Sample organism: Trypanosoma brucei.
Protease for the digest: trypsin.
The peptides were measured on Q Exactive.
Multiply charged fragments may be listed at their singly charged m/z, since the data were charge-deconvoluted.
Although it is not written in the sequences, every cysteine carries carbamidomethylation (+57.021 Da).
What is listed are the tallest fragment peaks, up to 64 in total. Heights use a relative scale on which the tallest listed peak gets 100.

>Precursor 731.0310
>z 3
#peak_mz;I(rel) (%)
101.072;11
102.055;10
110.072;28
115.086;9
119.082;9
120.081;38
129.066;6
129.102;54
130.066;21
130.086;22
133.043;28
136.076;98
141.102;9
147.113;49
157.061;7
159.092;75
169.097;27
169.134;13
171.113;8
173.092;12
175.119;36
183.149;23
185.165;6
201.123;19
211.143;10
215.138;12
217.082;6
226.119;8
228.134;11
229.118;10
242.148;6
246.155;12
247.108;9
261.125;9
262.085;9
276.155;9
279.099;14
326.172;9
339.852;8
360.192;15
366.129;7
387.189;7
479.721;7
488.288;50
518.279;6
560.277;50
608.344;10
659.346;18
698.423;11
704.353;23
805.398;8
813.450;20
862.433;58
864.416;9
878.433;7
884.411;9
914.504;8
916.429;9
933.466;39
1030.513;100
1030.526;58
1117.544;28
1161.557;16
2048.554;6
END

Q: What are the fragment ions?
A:
136.08 → Imm-Y
159.09 → Imm-W
1030.53 → y9
862.43 → y7
129.10 → y1-H2O
488.29 → b4
147.11 → y1
933.47 → y8
133.04 → Imm-C(cam)
1117.54 → y10
169.10 → internal-PA
183.15 → internal-PI-CO
704.35 → y5
130.09 → y1-NH3
130.07 → y2-NH3++
813.45 → b7
201.12 → internal-ID-CO
1161.56 → b10
360.19 → internal-PYV
698.42 → b6
101.07 → internal-AG-CO
229.12 → internal-ID
211.14 → internal-PI
102.06 → Imm-E
261.13 → internal-PY
262.09 → internal-TC
326.17 → internal-PID
141.10 → internal-PA-CO
916.43 → y8-NH3
276.16 → y2
914.50 → b8
805.40 → y6
226.12 → internal-PAG
387.19 → y3-H2O
217.08 → internal-DT
129.07 → internal-AG
518.28 → y4

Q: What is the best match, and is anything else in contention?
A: KPYVPIDTCSPAGTWIEEK
How sure: 99%

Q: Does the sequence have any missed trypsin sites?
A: No missed sites.

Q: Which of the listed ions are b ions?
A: b4, b6, b7, b8 and b10.

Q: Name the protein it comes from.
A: Uncharacterized protein (Tb09.211.0170, Q38EE4), residues 9 to 27.

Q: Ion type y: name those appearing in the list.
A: y1, y2, y4, y5, y6, y7, y8, y9 and y10.